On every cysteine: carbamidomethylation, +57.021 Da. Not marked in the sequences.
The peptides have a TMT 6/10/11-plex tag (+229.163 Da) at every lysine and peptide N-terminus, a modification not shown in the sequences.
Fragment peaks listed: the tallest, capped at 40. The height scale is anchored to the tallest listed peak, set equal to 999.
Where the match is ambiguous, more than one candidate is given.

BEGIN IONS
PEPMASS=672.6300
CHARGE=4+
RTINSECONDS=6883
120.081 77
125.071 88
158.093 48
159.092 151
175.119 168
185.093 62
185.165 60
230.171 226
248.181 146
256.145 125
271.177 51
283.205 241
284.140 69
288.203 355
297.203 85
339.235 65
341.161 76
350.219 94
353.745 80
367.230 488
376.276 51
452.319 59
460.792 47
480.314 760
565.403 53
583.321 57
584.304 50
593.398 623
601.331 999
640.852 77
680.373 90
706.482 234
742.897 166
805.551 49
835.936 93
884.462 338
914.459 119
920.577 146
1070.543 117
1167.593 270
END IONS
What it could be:
1. HLILVDPWGFPLRPTDPSEIR | 0.99
Molecular formula: C123[13C]4H196N31[15N]O32 | Mass error: +4.1 ppm | Matched intensity: 85% | Backbone bonds with an ion: 13 of 20 | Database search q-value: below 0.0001 | Stretches of unproven order: G9-F10, P11-R13, P14-D16, P17-E19
Fragment annotation: F immonium 120.081 | y1-NH3 158.093 | W immonium 159.092 | y1 175.119 | internal PS 185.093 | cleaved tag 230.171 | internal PW-CO 256.145 | y2-NH3 271.177 | internal PW 284.140 | y2 288.203 | b3 2+ 297.203 | a1 339.235 | internal PWG 341.161 | b4 2+ 353.745 | b1 367.230 | a2 452.319 | b6 2+ 460.792 | b2 480.314 | a3 565.403 | y5-H2O 583.321 | y5-NH3 584.304 | b3 593.398 | y5 601.331 | y11 2+ 640.852 | internal PLRPTD 680.373 | b4 706.482 | y13 2+ 742.897 | b5 805.551 | y14 2+ 835.936 | y15 2+ 884.462 | y8 914.459 | b6 920.577

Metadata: Source species: Mus musculus. The sample: material: spinal cord, Triton X-100 insoluble fraction; extract: 0.5% Triton X-100 insoluble fraction. The digestion used trypsin. The instrument in this experiment was Orbitrap Fusion Lumos.